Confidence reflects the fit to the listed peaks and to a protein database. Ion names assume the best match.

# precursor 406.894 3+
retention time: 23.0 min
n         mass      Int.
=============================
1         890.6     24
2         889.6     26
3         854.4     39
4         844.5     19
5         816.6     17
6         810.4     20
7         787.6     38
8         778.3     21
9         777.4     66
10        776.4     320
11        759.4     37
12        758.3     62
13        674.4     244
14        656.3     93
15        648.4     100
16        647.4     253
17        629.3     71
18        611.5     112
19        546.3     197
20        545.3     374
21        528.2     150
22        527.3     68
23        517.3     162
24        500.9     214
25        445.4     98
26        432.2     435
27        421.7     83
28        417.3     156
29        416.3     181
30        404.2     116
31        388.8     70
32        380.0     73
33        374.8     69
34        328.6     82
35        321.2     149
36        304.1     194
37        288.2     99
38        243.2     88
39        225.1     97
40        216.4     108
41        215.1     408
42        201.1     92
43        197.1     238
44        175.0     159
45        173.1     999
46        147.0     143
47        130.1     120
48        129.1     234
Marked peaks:
432.2,y(3) or b(4)
545.3,y(4)
674.4,b(6)
304.1,b(3)
175.0,y(1)
528.2,y(4)-NH3
404.2,a(4)
656.3,b(6)-H2O
527.3,y(4)-H2O
First choice: ESSKEIIEKR
Probability correct: 0.80
Could also be: ESSIKTIGDLR (prob. 0.05); something unlisted (prob. 0.15)
More than one peptide fits the precursor and some of the fragments.

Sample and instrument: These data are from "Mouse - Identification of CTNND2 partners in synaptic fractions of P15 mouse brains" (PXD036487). The sample was sourced from Mus musculus. Recorded for this sample: strain: Swiss; material: brain synaptic membrane fraction; time: postnatal day 15. Protease for the digest: trypsin. The instrument was Orbitrap Fusion, and the fragmentation method was HCD. Fragment masses are of low resolution, good to about 0.5 m/z.